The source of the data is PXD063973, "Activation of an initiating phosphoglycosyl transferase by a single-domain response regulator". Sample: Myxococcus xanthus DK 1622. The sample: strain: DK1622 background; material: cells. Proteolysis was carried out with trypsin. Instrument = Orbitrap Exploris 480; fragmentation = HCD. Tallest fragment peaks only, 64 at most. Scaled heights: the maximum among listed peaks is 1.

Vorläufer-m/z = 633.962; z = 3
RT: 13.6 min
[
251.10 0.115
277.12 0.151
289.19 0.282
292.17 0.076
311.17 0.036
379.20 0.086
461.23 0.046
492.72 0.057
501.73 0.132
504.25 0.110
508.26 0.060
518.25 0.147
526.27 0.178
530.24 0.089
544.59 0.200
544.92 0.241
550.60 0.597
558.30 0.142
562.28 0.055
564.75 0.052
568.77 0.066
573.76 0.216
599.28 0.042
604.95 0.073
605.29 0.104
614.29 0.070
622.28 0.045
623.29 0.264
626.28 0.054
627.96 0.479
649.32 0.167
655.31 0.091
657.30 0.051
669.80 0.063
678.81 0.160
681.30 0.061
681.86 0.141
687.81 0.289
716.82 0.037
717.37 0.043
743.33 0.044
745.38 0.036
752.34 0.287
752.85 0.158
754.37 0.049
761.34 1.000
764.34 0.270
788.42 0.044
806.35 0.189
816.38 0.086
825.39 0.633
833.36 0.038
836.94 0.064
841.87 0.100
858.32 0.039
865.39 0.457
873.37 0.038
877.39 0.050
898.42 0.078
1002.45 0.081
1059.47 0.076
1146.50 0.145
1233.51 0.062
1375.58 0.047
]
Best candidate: SYKFEVSGHTDSTGDAAK (prob. 0.99)
Monoisotopic mass: 1898.8646 Da; Protein: OmpA family protein (MXAN_5164, Q1D206); Organism: Myxococcus xanthus; Observed mass: 1898.864 Da; Residues the ladder does not order: G14-D15
Assignments:
b2 251.10
internal-FE 277.12
y3 289.19
internal-YK 292.17
b3 379.20
y5 461.23
y10-H2O++ 492.72
y10++ 501.73
b4-H2O 508.26
b9++ 518.25
b4 526.27
y11++ 530.24
y16+++ 550.60
y6 562.28
y12-H2O++ 564.75
b10++ 568.77
y12++ 573.76
y17+++ 604.95
y17+++ 13C 605.29
y13-H2O++ 614.29
y13++ 623.29
b11++ 626.28
prec-H2O+++ 627.96
y7 649.32
b5 655.31
b12++ 669.80
y14-H2O++ 678.81
y14++ 687.81
y15-H2O++ 752.34
b6 754.37
y15++ 761.34
y8 764.34
b15++ 806.35
y16-H2O++ 816.38
y16++ 825.39
b16-NH3++ 833.36
b16++ 841.87
y9 865.39
b17++ 877.39
b8 898.42
y10 1002.45
y11 1059.47
y12 1146.50